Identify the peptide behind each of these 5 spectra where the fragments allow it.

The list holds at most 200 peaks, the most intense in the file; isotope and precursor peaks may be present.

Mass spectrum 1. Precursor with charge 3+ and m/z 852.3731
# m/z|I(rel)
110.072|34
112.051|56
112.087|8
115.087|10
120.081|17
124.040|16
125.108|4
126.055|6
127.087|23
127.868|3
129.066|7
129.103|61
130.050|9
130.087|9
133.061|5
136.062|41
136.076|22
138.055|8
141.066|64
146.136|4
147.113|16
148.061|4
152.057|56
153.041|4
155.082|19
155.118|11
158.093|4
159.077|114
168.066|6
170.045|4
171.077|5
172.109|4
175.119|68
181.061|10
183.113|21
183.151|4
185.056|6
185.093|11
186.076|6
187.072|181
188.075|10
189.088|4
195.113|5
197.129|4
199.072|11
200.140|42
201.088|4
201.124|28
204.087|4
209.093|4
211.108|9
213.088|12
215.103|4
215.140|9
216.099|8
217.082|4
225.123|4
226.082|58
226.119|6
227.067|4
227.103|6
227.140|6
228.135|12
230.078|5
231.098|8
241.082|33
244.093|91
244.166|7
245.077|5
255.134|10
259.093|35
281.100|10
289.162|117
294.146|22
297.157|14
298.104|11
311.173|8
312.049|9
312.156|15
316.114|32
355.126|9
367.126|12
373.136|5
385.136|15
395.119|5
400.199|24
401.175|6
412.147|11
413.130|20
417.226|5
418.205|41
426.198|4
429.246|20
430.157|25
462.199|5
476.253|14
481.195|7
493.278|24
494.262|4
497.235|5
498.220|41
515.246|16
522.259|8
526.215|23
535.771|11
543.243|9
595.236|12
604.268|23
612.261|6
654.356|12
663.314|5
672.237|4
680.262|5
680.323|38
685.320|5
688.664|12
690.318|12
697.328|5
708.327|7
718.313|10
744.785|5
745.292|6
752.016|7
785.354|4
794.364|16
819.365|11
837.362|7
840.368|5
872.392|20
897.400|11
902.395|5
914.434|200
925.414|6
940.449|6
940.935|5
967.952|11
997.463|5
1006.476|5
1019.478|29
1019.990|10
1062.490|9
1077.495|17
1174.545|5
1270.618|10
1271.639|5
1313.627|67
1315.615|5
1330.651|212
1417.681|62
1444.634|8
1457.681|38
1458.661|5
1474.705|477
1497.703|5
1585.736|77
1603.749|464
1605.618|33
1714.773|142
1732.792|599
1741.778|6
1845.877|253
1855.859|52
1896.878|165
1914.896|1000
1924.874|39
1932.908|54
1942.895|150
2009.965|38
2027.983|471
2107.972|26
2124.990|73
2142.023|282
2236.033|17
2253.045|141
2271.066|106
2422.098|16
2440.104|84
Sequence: GEENIS[Phospho]LEEGSPYRPVNGEENR (confidence 99%)
Molecular formula: C102H160N31O44P
Peak assignments: 112.09 (imm R-NH3), 136.08 (imm Y), 158.09 (y1-NH3), 159.08 (a2), 175.12 (y1), 185.09 (int SP), 187.07 (b2), 188.08 (b2 iso1), 197.13 (int PV), 200.14 (int NI-CO), 216.10 (int EN-CO), 226.08 (int EN-H2O), 228.14 (int NI), 231.10 (int EE-CO), 241.08 (int EE-H2O), 244.09 (int EN), 259.09 (int EE), 289.16 (y2), 298.10 (b3-H2O), 311.17 (int PVN), 316.11 (b3), 355.13 (int EEN-H2O), 373.14 (int EEN), 400.20 (y3-H2O), 401.18 (y3-NH3), 412.15 (b4-H2O), 413.13 (b4-NH3), 417.23 (int PYR), 418.21 (y3), 430.16 (b4), 497.24 (int PVNGE), 515.25 (a5), 526.22 (b5-NH3), 535.77 (y9^2), 543.24 (b5), 604.27 (y5), 612.26 (b6-H3PO4), 718.31 (y6), 897.40 (y8-NH3), 914.43 (y8), 1313.63 (y11-NH3), 1330.65 (y11), 1417.68 (y12), 1457.68 (y13-NH3), 1474.71 (y13), 1585.74 (y14-H2O), 1603.75 (y14), 1714.77 (y15-H2O), 1732.79 (y15), 1845.88 (y16), 1914.90 (y17-H3PO4), 2027.98 (y18-H3PO4), 2142.02 (y19-H3PO4), 2271.07 (y20-H3PO4)

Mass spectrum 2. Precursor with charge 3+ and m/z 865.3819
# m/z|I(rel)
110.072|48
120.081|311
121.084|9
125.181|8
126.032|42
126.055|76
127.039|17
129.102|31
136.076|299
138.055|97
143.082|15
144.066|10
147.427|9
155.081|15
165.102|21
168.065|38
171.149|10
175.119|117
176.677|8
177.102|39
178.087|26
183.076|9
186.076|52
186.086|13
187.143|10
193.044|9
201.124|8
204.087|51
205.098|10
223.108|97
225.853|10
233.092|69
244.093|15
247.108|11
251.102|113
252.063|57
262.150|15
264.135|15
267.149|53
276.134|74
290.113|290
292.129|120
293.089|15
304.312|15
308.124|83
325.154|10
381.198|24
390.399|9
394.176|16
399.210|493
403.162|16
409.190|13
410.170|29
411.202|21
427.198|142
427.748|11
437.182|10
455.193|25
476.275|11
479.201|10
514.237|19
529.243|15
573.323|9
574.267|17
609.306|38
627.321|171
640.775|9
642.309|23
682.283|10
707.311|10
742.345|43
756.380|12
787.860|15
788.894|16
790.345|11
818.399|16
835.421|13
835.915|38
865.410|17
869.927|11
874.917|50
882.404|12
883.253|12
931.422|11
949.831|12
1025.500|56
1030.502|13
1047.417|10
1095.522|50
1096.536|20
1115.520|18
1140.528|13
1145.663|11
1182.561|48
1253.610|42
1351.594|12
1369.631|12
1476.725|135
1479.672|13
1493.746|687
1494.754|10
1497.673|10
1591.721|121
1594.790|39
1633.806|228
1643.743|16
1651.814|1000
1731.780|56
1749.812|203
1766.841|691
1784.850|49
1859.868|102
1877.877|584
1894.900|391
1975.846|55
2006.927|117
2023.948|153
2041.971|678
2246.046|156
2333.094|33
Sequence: YSGFFQDGTPLTGSRAS[Phospho]DLDHSR (confidence 75%); else YSGFFQDGTPLTGS[Phospho]RASDLDHSR (confidence 20%); else YSGFFQDGTPLT[Phospho]GSRASDLDHSR (confidence 5%)
Peak assignments, assuming the first: 110.07 (imm H), 120.08 (imm F), 121.08 (imm F iso1), 136.08 (imm Y), 175.12 (y1), 177.10 (int GF-CO), 205.10 (int GF), 223.11 (a2), 233.09 (b2-H2O), 244.09 (int QD), 251.10 (b2), 262.15 (y2), 276.13 (int FQ), 290.11 (b3-H2O), 292.13 (int SGF), 308.12 (b3), 381.20 (y3-H2O), 399.21 (y3), 427.20 (a4), 437.18 (b4-H2O), 455.19 (b4), 514.24 (y4), 609.31 (y5-H2O), 627.32 (y5), 640.78 (y11^2), 642.31 (y12-H3PO4^2), 742.35 (y6), 882.40 (y8-H3PO4), 1182.56 (y11-H3PO4), 1493.75 (y14-H3PO4), 1494.75 (y14-H3PO4 iso1), 1591.72 (y14), 1594.79 (y15-H3PO4), 1651.81 (y16-H3PO4), 1731.78 (y16-H2O), 1766.84 (y17-H3PO4), 1894.90 (y18-H3PO4), 1975.85 (y18-NH3), 2041.97 (y19-H3PO4), 2246.05 (y21-H3PO4), 2333.09 (y22-H3PO4)

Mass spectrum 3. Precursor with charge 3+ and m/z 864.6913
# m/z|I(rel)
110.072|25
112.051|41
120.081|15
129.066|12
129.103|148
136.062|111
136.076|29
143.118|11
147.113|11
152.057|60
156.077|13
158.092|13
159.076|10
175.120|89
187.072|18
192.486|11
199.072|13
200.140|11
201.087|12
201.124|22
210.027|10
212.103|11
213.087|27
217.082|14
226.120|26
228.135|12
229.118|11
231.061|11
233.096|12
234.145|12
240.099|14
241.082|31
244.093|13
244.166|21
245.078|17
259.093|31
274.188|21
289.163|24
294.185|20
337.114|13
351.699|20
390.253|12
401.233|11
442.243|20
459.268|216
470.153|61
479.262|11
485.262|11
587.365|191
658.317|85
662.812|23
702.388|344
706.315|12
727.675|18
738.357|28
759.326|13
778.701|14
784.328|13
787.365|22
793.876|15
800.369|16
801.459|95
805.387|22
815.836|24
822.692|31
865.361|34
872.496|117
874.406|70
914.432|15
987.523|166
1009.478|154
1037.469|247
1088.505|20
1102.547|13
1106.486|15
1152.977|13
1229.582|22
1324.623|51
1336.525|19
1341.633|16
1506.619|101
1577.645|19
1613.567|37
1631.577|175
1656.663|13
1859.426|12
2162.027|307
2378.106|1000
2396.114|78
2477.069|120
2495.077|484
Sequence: TDGRVEFS[Phospho]YSS[Phospho]TDDAVDKGQVR (confidence 40%); else TDGRVEFS[Phospho]YS[Phospho]STDDAVDKGQVR (confidence 30%); else TDGRVEFS[Phospho]YSST[Phospho]DDAVDKGQVR (confidence 10%)
Peak assignments, assuming the first: 120.08 (imm F), 136.08 (imm Y), 158.09 (y1-NH3), 175.12 (y1), 199.07 (b2-H2O), 217.08 (b2), 274.19 (y2), 294.19 (y5^2), 351.70 (y6^2), 401.23 (y7^2), 442.24 (y4-NH3), 459.27 (y4), 485.26 (y9-H2O^2), 587.37 (y5), 658.32 (b6), 702.39 (y6), 801.46 (y7), 805.39 (b7), 872.50 (y8), 874.41 (b8-H3PO4), 987.52 (y9), 1037.47 (b9-H3PO4), 1102.55 (y10)

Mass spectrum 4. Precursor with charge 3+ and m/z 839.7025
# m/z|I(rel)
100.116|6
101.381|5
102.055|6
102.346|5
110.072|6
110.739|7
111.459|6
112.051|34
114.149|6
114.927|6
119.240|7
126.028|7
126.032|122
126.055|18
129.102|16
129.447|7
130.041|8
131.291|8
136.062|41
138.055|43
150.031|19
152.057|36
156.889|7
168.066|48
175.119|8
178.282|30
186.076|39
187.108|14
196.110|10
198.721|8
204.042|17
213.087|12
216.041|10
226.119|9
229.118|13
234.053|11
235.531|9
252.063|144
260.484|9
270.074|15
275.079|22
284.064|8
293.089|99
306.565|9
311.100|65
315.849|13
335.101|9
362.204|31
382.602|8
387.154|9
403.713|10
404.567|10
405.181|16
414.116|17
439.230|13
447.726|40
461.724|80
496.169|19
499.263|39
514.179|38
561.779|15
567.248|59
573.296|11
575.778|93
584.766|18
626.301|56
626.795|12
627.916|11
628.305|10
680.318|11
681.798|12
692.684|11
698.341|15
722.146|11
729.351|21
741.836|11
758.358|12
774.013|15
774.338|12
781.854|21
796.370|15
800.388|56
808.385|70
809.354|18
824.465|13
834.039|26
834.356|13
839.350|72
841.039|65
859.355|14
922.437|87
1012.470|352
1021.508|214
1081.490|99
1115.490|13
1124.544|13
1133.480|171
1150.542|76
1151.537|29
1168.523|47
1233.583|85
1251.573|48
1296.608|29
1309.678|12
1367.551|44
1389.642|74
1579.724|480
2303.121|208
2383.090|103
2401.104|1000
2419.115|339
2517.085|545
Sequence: KRS[Phospho]IDEIVETSS[Phospho]PDATEHSQK (confidence 95%)
Molecular formula: C97H163N29O45P2
Peak assignments: 102.06 (imm E), 110.07 (imm H), 129.10 (y1-H2O), 362.20 (y3), 405.18 (b6^2), 461.72 (b7^2), 499.26 (y4), 575.78 (b9^2), 584.77 (y11-H3PO4^2), 626.30 (b10^2), 628.31 (y5), 680.32 (b5), 729.35 (y6), 800.39 (y7), 809.35 (b6), 824.47 (b7-H3PO4), 859.36 (b14^2), 922.44 (b7), 1012.47 (y9), 1021.51 (b8), 1081.49 (y10-H3PO4), 1150.54 (b9), 1151.54 (b9 iso1), 1168.52 (y11-H3PO4), 1233.58 (b10-H2O), 1367.55 (y12), 2517.09 (prec)

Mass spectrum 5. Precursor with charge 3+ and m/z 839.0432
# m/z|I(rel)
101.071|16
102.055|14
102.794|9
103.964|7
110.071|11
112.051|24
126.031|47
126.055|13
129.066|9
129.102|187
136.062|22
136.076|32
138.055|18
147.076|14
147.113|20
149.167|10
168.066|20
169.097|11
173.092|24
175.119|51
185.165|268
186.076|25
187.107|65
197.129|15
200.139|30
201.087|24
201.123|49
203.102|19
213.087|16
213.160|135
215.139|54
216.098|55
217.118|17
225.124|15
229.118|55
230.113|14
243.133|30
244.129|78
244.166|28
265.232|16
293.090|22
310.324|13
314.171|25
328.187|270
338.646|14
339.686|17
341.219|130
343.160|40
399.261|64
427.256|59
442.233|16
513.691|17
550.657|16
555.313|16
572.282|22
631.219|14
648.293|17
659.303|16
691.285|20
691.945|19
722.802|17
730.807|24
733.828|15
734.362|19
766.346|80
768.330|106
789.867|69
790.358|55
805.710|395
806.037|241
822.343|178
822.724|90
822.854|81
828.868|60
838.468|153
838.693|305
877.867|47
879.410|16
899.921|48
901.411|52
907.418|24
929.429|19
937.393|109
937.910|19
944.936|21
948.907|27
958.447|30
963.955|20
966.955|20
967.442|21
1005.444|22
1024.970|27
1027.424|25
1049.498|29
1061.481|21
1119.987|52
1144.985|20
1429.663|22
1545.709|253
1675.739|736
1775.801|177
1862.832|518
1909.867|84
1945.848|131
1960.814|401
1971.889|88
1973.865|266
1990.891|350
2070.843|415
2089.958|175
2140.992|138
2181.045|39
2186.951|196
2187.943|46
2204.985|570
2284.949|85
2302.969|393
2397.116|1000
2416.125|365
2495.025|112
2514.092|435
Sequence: VIDVQSTEPHSLERT[Phospho]EYM[Oxidation]ER (confidence 50%); else VIDVQSTEPHS[Phospho]LERTEYM[Oxidation]ER (confidence 40%)
Peak assignments, assuming the first: 101.07 (imm Q), 102.06 (imm E), 110.07 (imm H), 136.08 (imm Y), 175.12 (y1), 185.17 (a2), 201.12 (int SL), 213.16 (b2), 215.14 (int LE-CO), 216.10 (int QS), 225.12 (int LE-H2O), 229.12 (int ID), 243.13 (int LE), 328.19 (b3), 343.16 (int DVQ), 399.26 (a4), 427.26 (b4), 555.31 (b5), 768.33 (y18^3), 822.34 (y12^2), 877.87 (y13-H2O^2), 937.39 (y14^2), 1545.71 (y12-H3PO4), 1775.80 (y14-H3PO4), 1862.83 (y15-H3PO4), 1960.81 (y15), 1990.89 (y16-H3PO4), 2070.84 (y16-H2O), 2089.96 (y17-H3PO4), 2204.99 (y18-H3PO4), 2284.95 (y18-H2O), 2302.97 (y18)

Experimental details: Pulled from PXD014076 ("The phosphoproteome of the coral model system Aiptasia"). Sample organism: Exaiptasia diaphana. enzyme=trypsin. Peaks come from MaxQuant's processed lists, in which most multiply charged fragments are given as 1+.